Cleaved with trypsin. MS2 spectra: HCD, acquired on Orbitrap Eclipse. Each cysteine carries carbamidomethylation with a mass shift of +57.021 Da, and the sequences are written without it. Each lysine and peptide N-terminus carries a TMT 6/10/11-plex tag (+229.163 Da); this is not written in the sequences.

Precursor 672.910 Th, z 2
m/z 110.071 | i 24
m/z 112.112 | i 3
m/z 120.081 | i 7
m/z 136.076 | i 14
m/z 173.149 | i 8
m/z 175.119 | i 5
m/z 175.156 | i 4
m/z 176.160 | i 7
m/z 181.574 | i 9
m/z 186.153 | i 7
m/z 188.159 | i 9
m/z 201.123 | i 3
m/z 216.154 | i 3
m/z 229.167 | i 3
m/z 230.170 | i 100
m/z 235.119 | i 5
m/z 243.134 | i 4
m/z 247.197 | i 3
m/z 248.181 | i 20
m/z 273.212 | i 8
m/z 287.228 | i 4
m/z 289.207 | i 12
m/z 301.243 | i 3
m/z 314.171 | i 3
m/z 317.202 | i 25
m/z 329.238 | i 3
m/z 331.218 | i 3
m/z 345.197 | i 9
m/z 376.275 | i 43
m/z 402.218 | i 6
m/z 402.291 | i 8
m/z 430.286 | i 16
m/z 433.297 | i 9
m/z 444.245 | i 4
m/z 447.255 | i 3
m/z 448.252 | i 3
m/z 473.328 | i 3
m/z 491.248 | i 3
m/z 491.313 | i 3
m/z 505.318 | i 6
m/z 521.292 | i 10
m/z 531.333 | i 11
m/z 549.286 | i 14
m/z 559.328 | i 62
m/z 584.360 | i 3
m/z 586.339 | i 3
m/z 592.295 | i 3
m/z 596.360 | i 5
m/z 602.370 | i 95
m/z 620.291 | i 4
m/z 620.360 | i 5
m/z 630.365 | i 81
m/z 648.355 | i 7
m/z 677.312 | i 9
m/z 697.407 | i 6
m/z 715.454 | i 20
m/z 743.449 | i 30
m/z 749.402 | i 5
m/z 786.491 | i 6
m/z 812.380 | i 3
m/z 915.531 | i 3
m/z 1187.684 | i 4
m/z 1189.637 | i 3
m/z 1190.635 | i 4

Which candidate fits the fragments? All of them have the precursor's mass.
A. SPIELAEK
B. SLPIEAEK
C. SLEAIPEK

Choice C, SLEAIPEK.

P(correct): 0.99
Labelled peaks: 230.170: whole tag; 602.370: y3; 630.365: b4; 559.328: b3; 376.275: y1; 743.449: b5; 317.202: b1; 715.454: y4; 430.286: b2; 289.207: a1; 531.333: a3; 402.291: a2; 505.318: y2; 786.491: y5; 243.134: int LE; 314.171: int LEA; 915.531: y6; 584.360: y3-H2O